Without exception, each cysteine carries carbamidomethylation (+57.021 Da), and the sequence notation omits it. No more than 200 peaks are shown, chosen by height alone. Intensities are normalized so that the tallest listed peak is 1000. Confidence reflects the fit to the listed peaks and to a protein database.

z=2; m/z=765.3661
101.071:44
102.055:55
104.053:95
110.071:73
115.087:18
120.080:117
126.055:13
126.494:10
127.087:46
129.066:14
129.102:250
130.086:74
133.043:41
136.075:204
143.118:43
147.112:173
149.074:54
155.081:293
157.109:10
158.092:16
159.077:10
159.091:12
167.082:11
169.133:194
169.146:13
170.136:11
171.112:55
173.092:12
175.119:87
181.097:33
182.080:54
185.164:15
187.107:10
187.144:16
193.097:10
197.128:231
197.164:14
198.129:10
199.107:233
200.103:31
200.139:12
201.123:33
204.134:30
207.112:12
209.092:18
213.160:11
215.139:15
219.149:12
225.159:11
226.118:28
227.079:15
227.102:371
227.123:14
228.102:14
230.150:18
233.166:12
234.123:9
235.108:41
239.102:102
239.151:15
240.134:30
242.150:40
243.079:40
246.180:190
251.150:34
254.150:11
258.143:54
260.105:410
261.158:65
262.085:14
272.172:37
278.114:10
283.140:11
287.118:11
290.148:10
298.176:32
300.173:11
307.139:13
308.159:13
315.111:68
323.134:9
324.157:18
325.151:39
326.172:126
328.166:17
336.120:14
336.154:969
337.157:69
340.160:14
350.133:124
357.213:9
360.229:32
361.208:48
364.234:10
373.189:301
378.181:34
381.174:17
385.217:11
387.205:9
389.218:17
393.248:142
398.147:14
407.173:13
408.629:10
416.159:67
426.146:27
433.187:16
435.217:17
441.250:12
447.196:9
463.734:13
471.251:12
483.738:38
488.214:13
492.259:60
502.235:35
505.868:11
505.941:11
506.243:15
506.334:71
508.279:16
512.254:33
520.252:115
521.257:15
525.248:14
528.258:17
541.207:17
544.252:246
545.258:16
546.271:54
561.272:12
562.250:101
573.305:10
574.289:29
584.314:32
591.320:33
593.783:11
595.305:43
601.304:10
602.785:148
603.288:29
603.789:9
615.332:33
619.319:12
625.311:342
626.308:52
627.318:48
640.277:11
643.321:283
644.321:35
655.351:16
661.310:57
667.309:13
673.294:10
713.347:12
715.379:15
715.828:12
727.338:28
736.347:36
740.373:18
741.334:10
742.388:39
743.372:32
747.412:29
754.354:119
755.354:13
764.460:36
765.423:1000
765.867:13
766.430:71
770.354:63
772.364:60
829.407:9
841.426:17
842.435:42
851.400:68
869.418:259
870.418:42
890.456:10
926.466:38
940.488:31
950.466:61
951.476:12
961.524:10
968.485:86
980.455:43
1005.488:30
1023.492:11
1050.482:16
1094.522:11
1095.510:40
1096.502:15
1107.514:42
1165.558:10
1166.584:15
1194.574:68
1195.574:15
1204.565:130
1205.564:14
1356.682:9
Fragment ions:
mz,ion
182.080,y1 +Y
239.102,y2 +G
336.154,y3 +P
562.250,y5 +PE
890.456,y8 +TKV
1050.482,y9 +C
1107.514,y10 +G
1204.565,y11 +P
602.785,y11²⁺
667.309,y12²⁺ +E
715.828,y13²⁺ +P
197.128,b2 +VP
326.172,b3 +E
640.277,b6 +PGC
869.418,b8 +TK
968.485,b9 +V
1194.574,b11 +PE
593.783,y11-H2O²⁺
308.159,b3-H2O
851.400,b8-H2O
950.466,b9-H2O
169.133,a2
298.176,a3
841.426,a8
940.488,a9
1166.584,a11
315.111,PGC internal
324.157,PEP internal
381.174,PEPG internal
416.159,PGCT internal
541.207,PEPGC internal
544.252,PGCTK internal
643.321,PGCTKV internal
102.055,E immonium
133.043,C(cam) immonium
136.075,Y immonium
170.136,a2 isotope
198.129,b2 isotope
337.157,y3 isotope
545.258,PGCTK internal isotope
603.288,y11²⁺ isotope
603.789,y11²⁺ 2nd isotope
644.321,PGCTKV internal isotope
870.418,b8 isotope
951.476,b9-H2O isotope
1195.574,b11 isotope
1205.564,y11 isotope
Top candidate: VPEPGCTKVPEPGY (99%)
Mods: only the fixed ones | Chemical formula: C68H104N16O22S | Monoisotopic mass: 1528.7232 Da | Intensity explained: 35% | Bonds covered: 11 of 13 | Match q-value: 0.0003 | Source protein: Small proline-rich protein 3 (SPRR3, Q9UBC9) | Observed mass: 1528.718 Da | Specificity: one end was not made by the enzyme | Residues the ladder does not order: T7-K8, P10-E11

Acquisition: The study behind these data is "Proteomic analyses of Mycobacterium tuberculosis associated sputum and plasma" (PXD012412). Species in the dataset: Mycobacterium tuberculosis and Homo sapiens. Sample conditions: extract: FASP tryptic digest. Proteolytic enzyme: trypsin. How were the spectra acquired? On Q Exactive, using HCD.